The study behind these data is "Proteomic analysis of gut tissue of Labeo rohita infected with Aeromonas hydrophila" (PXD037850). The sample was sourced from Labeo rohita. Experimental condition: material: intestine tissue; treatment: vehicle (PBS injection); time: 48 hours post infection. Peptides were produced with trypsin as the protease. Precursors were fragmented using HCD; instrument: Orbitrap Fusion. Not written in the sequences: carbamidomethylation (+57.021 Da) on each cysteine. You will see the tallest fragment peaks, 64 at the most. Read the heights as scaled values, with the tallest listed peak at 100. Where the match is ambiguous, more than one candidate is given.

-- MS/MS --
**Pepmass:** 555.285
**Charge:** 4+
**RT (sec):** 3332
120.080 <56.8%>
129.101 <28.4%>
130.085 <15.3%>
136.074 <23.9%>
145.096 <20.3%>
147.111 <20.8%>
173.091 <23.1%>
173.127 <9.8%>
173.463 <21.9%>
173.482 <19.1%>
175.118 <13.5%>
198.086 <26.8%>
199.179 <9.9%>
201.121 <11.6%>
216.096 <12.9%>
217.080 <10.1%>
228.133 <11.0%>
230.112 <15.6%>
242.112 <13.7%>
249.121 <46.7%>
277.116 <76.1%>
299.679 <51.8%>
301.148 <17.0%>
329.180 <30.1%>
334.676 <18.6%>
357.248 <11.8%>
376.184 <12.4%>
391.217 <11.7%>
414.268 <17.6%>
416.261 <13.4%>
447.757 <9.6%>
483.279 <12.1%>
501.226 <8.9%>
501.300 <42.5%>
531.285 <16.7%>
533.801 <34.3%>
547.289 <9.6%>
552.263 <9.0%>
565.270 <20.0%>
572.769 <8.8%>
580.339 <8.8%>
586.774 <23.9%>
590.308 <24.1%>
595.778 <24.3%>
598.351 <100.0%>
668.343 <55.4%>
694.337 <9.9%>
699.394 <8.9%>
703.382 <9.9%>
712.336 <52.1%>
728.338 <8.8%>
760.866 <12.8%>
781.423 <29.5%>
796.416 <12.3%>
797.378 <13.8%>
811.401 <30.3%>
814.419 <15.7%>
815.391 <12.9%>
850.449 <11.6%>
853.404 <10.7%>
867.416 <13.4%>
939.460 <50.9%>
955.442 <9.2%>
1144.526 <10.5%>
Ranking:
- FEVPHEHVQSLTDTPSGPLK (99%)
Mods: none
Molecular formula: C99H152N26O32
Monoisotopic mass: 2217.1066 Da
Explained intensity: 52%
Backbone bonds with an ion: 11 of 19
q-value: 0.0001
Observed mass: 2217.111 Da
Order not shown by the fragments: F1-E2, P4-Q9, L11-T12, P18-L19
Fragment ions: {"y1": 147.111, "y3": 357.248, "y4": 414.268, "y5": 501.300, "y6": 598.351, "y6(2+)": 299.679, "y7": 699.394, "y8": 814.419, "b2": 277.116, "b3": 376.184, "b9(2+)": 552.263, "b10(2+)": 595.778, "y1-H2O": 129.101, "y1-NH3": 130.085, "y6-H2O": 580.339, "y8-H2O": 796.416, "b10-H2O(2+)": 586.774, "b12-NH3(2+)": 694.337, "a2": 249.121, "internal-SL-CO": 173.127, "internal-QS-H2O": 198.086, "internal-SL": 201.121, "internal-QS": 216.096, "internal-TD": 217.080, "internal-VQ": 228.133, "internal-PSG": 242.112, "internal-QSL": 329.180, "internal-PHEHVQ": 728.338, "imm F": 120.080}